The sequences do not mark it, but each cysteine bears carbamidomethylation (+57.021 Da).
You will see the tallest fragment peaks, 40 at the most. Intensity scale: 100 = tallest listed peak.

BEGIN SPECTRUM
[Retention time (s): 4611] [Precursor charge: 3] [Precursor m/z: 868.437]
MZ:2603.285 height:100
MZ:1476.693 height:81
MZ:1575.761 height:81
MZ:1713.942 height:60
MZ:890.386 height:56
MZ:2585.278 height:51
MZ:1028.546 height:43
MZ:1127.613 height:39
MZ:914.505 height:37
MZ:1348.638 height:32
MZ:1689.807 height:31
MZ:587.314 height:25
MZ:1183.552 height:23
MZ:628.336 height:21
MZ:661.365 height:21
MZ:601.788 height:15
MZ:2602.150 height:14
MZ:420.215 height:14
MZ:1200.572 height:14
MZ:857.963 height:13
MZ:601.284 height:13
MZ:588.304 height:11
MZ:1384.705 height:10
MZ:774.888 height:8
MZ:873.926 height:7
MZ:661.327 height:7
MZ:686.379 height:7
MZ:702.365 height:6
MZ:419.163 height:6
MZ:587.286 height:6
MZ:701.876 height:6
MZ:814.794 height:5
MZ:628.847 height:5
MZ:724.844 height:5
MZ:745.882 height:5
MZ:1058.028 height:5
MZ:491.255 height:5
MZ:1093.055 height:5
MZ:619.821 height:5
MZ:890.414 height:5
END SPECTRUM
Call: SEMAKDEVPTLFQVNGPVGLASWK
P(correct): 0.90
Mods: none
Chemical formula: C117H183N29O36S
Calculated mass: 2602.3101 Da
Share of listed intensity explained: 70%
Backbone bonds with an ion: 11 of 23
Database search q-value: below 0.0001
Precursor neutral mass: 2602.289 Da
Residues the ladder does not order: S1-A4, K5-V8, P9-L11, P17-V18, G19-L20, S22-K24
Marked peaks: b4 at 419.163; y3 at 420.215; y4 at 491.255; y5-NH3 at 587.314; b11(2+) at 601.284; b11(2+) isotope at 601.788; y12-NH3(2+) at 619.821; y12(2+) at 628.336; y6 at 661.365; int PTLFQV at 686.379; y13(2+) at 701.876; b16(2+) at 873.926; b8 at 890.386; y9 at 914.505; y10 at 1028.546; y11 at 1127.613; b11-H2O at 1183.552; b12 at 1348.638; b13 at 1476.693; b14 at 1575.761; b15 at 1689.807; y16 at 1713.942

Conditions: The proteins were cleaved with trypsin.